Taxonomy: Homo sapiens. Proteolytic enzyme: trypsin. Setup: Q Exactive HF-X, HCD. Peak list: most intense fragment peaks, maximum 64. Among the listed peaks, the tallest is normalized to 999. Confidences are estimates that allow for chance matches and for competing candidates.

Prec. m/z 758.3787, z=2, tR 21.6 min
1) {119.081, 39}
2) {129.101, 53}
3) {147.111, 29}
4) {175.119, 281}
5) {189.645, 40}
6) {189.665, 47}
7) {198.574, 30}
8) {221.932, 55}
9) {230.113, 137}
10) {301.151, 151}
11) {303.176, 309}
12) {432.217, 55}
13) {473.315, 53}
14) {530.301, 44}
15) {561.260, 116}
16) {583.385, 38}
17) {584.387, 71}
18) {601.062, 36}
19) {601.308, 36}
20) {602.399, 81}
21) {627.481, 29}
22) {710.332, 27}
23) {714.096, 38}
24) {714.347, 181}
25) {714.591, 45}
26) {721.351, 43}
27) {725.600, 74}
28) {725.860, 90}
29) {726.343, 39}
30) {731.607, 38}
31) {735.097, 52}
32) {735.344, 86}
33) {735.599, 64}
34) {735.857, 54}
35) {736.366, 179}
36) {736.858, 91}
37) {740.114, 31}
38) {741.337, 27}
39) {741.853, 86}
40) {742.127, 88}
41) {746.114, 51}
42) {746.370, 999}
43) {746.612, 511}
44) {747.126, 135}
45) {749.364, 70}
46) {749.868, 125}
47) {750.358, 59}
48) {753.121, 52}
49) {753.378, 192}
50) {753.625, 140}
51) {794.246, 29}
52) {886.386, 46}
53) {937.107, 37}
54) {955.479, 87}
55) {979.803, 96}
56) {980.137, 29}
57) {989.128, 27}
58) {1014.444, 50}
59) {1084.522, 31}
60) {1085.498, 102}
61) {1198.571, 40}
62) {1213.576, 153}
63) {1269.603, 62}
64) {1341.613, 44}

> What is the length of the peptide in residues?
It contains 13 residues.

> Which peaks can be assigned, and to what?
175.119  y1 +R
303.176  y2 +Q
432.217  y3 +E
561.260  y4 +E
230.113  b2 +TQ
301.151  b3 +A
955.479  b9
1084.522  b10 +E
1213.576  b11 +E
1341.613  b12 +Q
886.386  y7-17
1014.444  y8-17
1085.498  y9-17
1198.571  y10-17
1269.603  y11-17
749.364  p-18^2+
749.868  p-17^2+

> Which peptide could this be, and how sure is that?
{"TQALAQARDEEQR": "99%"}

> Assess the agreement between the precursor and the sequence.
The deviation from the calculated m/z of 758.3791 is -0.6 ppm.

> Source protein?
E3 ubiquitin-protein ligase TRIM65 (TRIM65, Q6PJ69), residues 207 to 219.

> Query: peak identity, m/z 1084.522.
m/z 1084.522 is b10: the first 10 residues (TQALAQARDE), charge 1+.

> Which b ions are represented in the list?
b2, b3, b9, b10, b11 and b12.